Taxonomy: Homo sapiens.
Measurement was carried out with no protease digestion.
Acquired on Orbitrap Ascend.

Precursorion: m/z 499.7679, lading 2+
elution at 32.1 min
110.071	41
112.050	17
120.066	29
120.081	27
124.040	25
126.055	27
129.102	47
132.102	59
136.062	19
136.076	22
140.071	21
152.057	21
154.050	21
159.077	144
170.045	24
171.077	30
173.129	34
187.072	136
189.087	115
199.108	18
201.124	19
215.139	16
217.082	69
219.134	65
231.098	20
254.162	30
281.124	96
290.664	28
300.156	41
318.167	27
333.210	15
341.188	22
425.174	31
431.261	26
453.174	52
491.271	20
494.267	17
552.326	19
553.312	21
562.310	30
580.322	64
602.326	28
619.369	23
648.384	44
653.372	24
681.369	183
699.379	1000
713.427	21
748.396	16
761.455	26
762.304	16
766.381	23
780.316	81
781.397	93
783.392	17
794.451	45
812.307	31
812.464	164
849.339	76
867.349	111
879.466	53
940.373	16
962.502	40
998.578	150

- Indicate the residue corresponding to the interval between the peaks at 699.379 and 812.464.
  A residue mass of 113.084, that of leucine or isoleucine (L/I), matches the observed gap of 113.085.

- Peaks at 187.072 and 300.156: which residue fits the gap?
  Observed 113.084, residue mass 113.084, matched to leucine or isoleucine (L/I).

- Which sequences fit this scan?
  1) GELPRQPTT (0.99)

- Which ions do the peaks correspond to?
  {"699.38": "y6", "681.37": "b6", "812.46": "y7", "159.08": "a2", "187.07": "b2", "580.32": "internal-PRQPT", "879.47": "b8", "794.45": "y7-H2O", "300.16": "b3", "254.16": "internal-PR", "120.07": "y1", "602.33": "y5", "318.17": "y3", "653.37": "a6", "341.19": "b6²⁺", "553.31": "b5", "199.11": "internal-PT"}

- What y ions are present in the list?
  y1, y3, y5, y6 and y7.

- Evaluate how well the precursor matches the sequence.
  Since the calculated m/z is 499.7669, the error works out to +2.0 ppm.